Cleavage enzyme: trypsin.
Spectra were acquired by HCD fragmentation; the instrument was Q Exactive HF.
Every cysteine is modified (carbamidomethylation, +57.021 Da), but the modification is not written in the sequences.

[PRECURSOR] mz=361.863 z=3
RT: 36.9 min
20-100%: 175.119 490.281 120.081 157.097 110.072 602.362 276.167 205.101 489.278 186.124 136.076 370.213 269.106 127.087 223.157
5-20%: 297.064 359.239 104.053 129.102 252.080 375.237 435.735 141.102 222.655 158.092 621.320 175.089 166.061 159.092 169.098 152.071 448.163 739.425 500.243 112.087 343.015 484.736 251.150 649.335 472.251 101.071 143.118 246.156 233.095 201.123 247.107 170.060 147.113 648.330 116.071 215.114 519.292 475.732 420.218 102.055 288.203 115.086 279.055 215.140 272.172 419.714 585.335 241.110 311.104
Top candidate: NVMHINVTR
Assignment confidence: 0.99
Molecular formula: C45H78N16O13S
Calculated monoisotopic mass: 1082.5655 Da
Share of listed intensity explained: 36%
Bonds covered: 7 of 8
Measured neutral mass: 1082.567 Da
Identified fragments:
m/z 175.119: y1
m/z 110.072: imm H
m/z 602.362: y5
m/z 276.167: y2
m/z 489.278: y4
m/z 186.124: a2
m/z 370.213: y6²⁺
m/z 104.053: imm M
m/z 375.237: y3
m/z 435.735: y7²⁺
m/z 158.092: y1-NH3
m/z 739.425: y6
m/z 112.087: imm R-NH3
m/z 472.251: y4-NH3
m/z 585.335: y5-NH3